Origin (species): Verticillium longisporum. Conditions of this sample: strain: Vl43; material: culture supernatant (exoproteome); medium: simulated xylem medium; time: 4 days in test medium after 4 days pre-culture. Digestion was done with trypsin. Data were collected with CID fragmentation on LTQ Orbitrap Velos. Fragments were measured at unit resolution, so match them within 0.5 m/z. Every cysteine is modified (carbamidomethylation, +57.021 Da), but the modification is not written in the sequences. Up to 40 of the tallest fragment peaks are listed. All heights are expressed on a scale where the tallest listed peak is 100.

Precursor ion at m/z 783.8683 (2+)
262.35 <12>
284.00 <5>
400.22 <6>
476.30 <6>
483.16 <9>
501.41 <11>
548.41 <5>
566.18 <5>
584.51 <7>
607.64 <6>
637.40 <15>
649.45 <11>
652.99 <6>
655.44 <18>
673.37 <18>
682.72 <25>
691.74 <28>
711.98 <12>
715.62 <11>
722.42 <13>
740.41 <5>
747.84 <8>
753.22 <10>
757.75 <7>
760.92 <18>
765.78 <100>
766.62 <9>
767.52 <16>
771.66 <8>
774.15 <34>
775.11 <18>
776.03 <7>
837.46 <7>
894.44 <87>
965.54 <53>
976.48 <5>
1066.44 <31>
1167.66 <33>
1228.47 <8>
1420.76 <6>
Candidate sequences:
1. ALSGATTAGDDMTLDK | 99%
PTMs: none
Elemental formula: C63H107N17O27S
Calculated monoisotopic mass: 1565.7243 Da
Precursor error: -1.4 ppm
Explained intensity: 49%
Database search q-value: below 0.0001
Residues whose order the peaks leave open: A1-L2, S3-A5, T13-L14
Peak identities: y2 (262.35); b5 (400.22); y4 (476.30); b6-H2O or y9^2+ (483.16); b6 (501.41); y5 (607.64); b8-H2O (655.44); b8 (673.37); y14^2+ (691.74); y6 (722.42); y7 (837.46); y8 (894.44); y9 (965.54); y10 (1066.44); y11 (1167.66); b15 (1420.76)